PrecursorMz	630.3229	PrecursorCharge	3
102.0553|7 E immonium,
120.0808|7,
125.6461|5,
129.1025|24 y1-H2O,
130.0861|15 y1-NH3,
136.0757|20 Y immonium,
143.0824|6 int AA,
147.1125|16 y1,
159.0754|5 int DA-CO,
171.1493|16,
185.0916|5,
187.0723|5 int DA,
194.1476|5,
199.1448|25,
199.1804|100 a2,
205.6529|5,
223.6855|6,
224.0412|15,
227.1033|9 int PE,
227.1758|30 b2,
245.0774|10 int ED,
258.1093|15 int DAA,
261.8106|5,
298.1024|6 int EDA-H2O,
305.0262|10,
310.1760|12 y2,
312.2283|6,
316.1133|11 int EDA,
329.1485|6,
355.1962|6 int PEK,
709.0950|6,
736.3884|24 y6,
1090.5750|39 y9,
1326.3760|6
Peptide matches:
- LLEDAAADPEKPISEYK 90%
Modified residues: none
Elemental formula: C84H133N19O30
Precursor mass error: +0.2 ppm
Explained intensity: 74%
Bonds covered: 5 of 16
From protein: Surfactin synthase subunit 1 (srfAA, P27206)
Precursor neutral mass: 1887.947 Da

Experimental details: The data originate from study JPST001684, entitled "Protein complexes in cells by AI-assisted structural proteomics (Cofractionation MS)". Source species: Bacillus subtilis subsp. subtilis str. 168. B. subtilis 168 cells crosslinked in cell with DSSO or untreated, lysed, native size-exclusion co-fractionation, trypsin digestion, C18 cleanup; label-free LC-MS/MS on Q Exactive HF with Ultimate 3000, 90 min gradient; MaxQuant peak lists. Sample details: strain: 168. Digestion was done with trypsin.